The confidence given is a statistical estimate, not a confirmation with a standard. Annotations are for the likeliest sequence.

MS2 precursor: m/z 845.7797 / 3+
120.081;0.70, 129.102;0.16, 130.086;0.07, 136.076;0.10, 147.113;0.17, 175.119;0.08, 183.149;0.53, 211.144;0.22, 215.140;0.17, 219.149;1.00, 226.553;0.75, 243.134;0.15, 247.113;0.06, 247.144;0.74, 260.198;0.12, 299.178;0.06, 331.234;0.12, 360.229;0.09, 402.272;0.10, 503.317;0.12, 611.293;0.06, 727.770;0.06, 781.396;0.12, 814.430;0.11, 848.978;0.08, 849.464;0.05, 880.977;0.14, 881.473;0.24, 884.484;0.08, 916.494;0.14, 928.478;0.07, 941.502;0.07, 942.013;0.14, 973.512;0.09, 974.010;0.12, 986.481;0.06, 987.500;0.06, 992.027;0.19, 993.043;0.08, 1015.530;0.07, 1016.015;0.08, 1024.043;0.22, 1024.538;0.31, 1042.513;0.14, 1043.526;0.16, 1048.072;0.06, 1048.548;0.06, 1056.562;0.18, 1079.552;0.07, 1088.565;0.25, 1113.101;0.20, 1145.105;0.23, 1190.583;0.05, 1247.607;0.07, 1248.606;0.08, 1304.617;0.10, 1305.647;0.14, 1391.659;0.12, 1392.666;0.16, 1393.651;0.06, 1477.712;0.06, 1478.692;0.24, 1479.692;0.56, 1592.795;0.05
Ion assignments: 147.11 (y_1 +K), 260.20 (y_2 +L), 331.23 (y_3 +A), 402.27 (y_4 +A), 503.32 (y_5 +T), 880.98 (y_17^2), 916.49 (y_18^2 +A), 973.51 (y_19^2 +N), 1024.04 (y_20^2 +T), 1088.57 (y_21^2 +E), 1145.11 (y_22^2 +I), 247.14 (b_2 +FV), 360.23 (b_3 +I), 129.10 (y_1-H2O), 130.09 (y_1-NH3), 848.98 (y_17-CH4SO^2), 1015.53 (y_20-NH3^2), 1056.56 (y_21-CH4SO^2), 1079.55 (y_21-H2O^2), 1113.10 (y_22-CH4SO^2), 219.15 (a_2), 120.08 (imm F), 881.47 (y_17^2 iso1), 974.01 (y_19^2 iso1), 1024.54 (y_20^2 iso1)
Interpretation: FVIETNAGNTVREGM[Oxidation]GNIITAALK
Chance of being right: 0.90
Chemical formula: C109H183N31O36S
Monoisotopic mass: 2534.3163 Da
Mass error: +0.4 ppm
Backbone bonds with an ion: 11 of 23
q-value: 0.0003
Protein: ABC-type dipeptide transport system, periplasmic component (Ferpe_1837, H9UEE5)
Location: 404-427
Protein's organism: Fervidobacterium pennivorans
Measured neutral mass: 2534.317 Da

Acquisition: Organism(s): Fervidobacterium pennivorans DSM 9078. Sample conditions: strain: DSM 9078; genome: CP003260. The enzyme used for digestion was trypsin. Spectra were acquired on Orbitrap Exploris 480.